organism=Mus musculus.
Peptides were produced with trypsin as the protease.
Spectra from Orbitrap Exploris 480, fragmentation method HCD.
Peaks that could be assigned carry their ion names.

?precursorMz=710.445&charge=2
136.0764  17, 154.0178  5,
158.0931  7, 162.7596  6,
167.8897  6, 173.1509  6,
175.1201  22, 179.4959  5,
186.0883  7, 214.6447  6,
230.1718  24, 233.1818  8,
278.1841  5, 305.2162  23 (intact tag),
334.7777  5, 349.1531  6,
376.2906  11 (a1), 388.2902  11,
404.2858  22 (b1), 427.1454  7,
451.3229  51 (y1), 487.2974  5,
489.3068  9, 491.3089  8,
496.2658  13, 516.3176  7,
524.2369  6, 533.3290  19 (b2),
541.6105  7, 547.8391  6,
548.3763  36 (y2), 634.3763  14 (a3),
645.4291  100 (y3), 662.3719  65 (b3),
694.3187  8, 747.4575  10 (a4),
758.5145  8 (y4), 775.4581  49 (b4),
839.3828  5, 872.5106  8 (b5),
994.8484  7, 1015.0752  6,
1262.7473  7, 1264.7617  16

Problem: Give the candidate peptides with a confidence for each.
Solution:
1. [+304.2071]-VEELPPK[+304.2071], probability 0.99

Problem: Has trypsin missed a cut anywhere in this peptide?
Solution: Count: 0.

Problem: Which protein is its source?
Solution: Protein PRRC2A (Prrc2a, Q7TSC1), residues 960 to 966; the same sequence is also encoded elsewhere (other genes: 1).

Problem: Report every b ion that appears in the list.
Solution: b1, b2, b3, b4 and b5.

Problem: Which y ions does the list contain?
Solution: y1, y2, y3 and y4.